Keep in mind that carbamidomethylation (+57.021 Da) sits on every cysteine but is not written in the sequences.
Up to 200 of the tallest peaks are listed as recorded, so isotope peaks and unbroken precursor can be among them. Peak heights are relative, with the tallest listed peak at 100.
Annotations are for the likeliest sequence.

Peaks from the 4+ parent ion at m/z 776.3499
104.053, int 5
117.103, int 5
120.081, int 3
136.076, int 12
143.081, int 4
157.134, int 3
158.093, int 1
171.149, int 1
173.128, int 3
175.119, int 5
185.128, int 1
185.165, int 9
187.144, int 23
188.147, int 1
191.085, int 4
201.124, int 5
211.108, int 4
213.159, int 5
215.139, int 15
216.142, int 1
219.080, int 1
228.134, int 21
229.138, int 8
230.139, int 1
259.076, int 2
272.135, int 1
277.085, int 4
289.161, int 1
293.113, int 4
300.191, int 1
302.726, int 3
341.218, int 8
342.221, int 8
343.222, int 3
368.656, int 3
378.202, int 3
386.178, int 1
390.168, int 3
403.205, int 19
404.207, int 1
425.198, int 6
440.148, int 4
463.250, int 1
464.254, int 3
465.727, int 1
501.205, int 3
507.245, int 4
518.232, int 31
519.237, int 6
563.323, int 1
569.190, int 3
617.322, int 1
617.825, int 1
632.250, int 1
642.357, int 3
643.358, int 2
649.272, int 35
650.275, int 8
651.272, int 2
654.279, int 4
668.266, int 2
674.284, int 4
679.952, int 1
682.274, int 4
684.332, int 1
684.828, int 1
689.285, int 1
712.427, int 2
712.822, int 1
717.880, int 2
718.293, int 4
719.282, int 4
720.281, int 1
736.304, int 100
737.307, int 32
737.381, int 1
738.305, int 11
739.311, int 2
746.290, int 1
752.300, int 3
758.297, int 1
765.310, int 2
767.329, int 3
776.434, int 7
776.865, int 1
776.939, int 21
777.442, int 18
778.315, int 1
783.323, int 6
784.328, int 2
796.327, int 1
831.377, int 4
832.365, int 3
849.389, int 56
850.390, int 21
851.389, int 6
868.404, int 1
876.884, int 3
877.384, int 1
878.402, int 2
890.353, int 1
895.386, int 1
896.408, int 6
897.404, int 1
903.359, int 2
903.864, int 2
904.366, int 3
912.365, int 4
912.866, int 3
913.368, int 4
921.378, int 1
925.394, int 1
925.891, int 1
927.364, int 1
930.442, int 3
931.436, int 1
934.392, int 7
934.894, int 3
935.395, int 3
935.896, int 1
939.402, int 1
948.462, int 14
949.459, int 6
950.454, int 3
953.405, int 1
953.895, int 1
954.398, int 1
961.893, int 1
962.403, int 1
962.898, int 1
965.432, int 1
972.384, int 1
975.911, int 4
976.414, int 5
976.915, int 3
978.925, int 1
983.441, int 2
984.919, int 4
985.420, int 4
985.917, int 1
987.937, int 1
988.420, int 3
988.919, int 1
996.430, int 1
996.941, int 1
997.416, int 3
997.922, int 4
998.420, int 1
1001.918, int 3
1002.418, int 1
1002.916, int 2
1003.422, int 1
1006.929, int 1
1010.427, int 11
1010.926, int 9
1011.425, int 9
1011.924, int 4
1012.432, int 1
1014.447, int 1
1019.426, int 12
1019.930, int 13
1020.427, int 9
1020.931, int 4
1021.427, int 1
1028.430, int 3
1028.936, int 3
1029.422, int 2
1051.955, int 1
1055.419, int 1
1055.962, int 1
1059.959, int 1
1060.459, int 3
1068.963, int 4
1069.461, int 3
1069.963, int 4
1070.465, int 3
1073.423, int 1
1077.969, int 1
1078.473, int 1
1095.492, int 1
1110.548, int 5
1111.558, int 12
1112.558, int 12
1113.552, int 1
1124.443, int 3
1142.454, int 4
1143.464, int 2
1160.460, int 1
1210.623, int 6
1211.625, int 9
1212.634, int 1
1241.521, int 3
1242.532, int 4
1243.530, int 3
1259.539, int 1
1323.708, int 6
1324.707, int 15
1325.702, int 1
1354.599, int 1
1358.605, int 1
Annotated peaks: 736.304 y6, 849.389 y7, 649.272 y5, 737.307 y6 13C, 518.232 y4, 187.144 a2, 850.390 y7 13C, 403.205 y3, 215.139 b2, 948.462 y8, 1019.930 b18-H2O^2 13C, 1019.426 b18-H2O^2, 136.076 imm(Y), 738.305 y6 13C2, 185.165 VL-CO internal, 1020.427 b18-H2O^2 13C2, 650.275 y5 13C, 934.392 b16^2, 783.323 b6, 949.459 y8 13C, 519.237 y4 13C, 896.408 b7, 425.198 y7^2, 851.389 y7 13C2, 104.053 imm(M), 175.119 y1, 201.124 LS internal, 976.414 b17-H2O^2 13C, 213.159 VL internal, 975.911 b17-H2O^2, 191.085 SM-CO internal, 985.420 b17^2 13C, 293.113 YE internal, 831.377 y7-H2O, 1020.931 b18-H2O^2 13C3, 1069.963 b19-H2O^2 13C2, 277.085 EM(+15.99) internal, 984.919 b17^2, 718.293 y6-H2O, 719.282 y6-NH3, 654.279 b5, 440.148 YEM(+15.99) internal, 1242.532 b10, 1068.963 b19-H2O^2, 507.245 b4, 934.894 b16^2 13C, 173.128 LS-CO internal, 935.395 b16^2 13C2, 832.365 y7-NH3, 1069.461 b19-H2O^2 13C, 1028.430 b18^2, 1243.530 b10 13C, 368.656 y6^2, 569.190 YEM(+15.99)E internal, 976.915 b17-H2O^2 13C2, 378.202 b3, 876.884 b15^2, 1028.936 b18^2 13C, 390.168 M(+15.99)EL internal, 930.442 y8-H2O, 1070.465 b19-H2O^2 13C3, 501.205 y4-NH3, 739.311 y6 13C3, 765.310 b6-H2O, 878.402 b7-H2O, 259.076 EM(+15.99)-H2O internal, 983.441 b8, 784.328 b6 13C, 987.937 y18-NH3^2, 289.161 y2, 1078.473 b19^2 13C, 632.250 y5-NH3, 158.093 y1-NH3, 300.191 VLS internal, 985.917 b17^2 13C2, 720.281 y6-NH3 13C, 219.080 SM internal, 404.207 y3 13C, 965.432 b8-H2O, 216.142 b2 13C, 935.896 b16^2 13C3, 188.147 a2 13C, 925.891 b16-H2O^2 13C, 1077.969 b19^2, 465.727 y8-H2O^2, 272.135 y2-NH3, 897.404 b7 13C, 386.178 y3-NH3, 877.384 b15^2 13C, 925.394 b16-H2O^2
Putative peptide: TLYEM(+15.99)ELSQMQSHASDTSVVLSMDNNR (confidence 0.99)
Modifications: oxidation on M5
Calculated mass: 3101.3740 Da
Mass error: -1.1 ppm
Explained intensity: 64%
Cleavages seen: 20 of 26
Protein: Keratin, type II cytoskeletal 2 oral (KRT76, Q01546)
Position in protein: 320-346

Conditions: Sample organism: Homo sapiens. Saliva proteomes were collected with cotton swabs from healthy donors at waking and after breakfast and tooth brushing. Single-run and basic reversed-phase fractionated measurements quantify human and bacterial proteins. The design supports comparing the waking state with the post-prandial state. Sample conditions: material: saliva; clinical group: healthy; fraction: 8. For digestion, trypsin was used. Precursors were fragmented using HCD.